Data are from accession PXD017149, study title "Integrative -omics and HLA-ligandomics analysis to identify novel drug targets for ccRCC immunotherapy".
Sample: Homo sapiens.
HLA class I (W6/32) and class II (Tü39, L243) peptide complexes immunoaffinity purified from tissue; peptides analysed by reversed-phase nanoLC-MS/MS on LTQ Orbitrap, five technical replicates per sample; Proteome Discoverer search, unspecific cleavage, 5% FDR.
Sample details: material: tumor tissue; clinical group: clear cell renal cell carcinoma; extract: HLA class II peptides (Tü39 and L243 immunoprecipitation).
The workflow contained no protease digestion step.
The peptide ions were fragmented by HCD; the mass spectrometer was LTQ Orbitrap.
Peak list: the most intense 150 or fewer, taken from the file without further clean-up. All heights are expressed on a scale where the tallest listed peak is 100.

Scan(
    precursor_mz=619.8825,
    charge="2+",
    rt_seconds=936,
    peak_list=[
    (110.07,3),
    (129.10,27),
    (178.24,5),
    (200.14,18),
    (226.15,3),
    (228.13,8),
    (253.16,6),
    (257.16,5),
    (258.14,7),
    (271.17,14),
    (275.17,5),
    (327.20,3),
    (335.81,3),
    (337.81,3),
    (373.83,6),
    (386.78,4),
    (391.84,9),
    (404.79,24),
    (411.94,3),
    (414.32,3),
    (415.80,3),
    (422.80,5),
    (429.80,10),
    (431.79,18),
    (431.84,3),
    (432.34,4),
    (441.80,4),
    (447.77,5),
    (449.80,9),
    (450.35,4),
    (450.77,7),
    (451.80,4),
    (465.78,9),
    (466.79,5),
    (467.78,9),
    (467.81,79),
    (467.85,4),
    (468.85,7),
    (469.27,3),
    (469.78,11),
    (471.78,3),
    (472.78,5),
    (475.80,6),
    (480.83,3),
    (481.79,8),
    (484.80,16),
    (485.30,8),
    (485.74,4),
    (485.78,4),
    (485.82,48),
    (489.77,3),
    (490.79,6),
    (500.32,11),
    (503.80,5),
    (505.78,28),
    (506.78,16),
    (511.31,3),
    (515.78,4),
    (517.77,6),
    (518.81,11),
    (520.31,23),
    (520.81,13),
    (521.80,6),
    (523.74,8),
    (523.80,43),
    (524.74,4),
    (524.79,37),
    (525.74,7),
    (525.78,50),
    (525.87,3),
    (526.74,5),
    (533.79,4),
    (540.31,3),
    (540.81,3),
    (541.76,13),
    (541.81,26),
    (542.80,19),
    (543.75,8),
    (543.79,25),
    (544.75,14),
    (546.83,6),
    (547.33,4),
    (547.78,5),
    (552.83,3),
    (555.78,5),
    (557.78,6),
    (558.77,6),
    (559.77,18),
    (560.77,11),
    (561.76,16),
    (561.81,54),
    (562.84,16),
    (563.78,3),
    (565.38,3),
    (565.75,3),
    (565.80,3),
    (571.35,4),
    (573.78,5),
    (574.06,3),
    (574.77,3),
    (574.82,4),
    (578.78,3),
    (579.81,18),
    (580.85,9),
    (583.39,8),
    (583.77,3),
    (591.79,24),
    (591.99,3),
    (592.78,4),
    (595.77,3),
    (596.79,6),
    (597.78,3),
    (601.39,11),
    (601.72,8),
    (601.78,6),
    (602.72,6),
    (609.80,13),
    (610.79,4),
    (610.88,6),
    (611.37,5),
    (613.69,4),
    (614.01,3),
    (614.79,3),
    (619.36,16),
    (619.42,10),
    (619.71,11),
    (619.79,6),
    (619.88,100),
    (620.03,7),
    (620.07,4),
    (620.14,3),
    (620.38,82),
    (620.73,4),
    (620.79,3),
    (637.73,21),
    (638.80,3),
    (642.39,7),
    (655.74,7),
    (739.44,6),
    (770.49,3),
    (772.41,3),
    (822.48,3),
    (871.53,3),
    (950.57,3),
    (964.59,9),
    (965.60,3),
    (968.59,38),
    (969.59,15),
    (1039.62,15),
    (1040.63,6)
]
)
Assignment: AKAPTKAAPKQK
Certainty: 0.99
Modified residues: none | Molecular formula: C55H99N17O15 | Precursor error: -0.2 ppm | Bond coverage: 9 of 11 | Source protein: Large ribosomal subunit protein eL24 (RPL24, P83731) | Taxon: Homo sapiens | Stretches of unproven order: A1-K2, P9-K10
Fragment matches: y2 (275.17), y4 (500.32), y5 (571.35), y6 (642.39), y7 (770.49), y8 (871.53), y9 (968.59), y9^2 (484.80), y10 (1039.62), y10^2 (520.31), b2 (200.14), b3 (271.17), b5 (469.27), b8 (739.44), b10 (964.59), b11^2 (546.83), y1-H2O (129.10), y2-H2O (257.16), y2-NH3 (258.14), y9-H2O (950.57), y10-H2O^2 (511.31), b3-H2O (253.16), precursor-H2O^2 (610.88), precursor^2 (619.88), y9^2 isotope (485.30), y10^2 isotope (520.81), b11^2 isotope (547.33), precursor-H2O^2 isotope (611.37), b10 isotope (965.60), y9 isotope (969.59), y10 isotope (1040.63)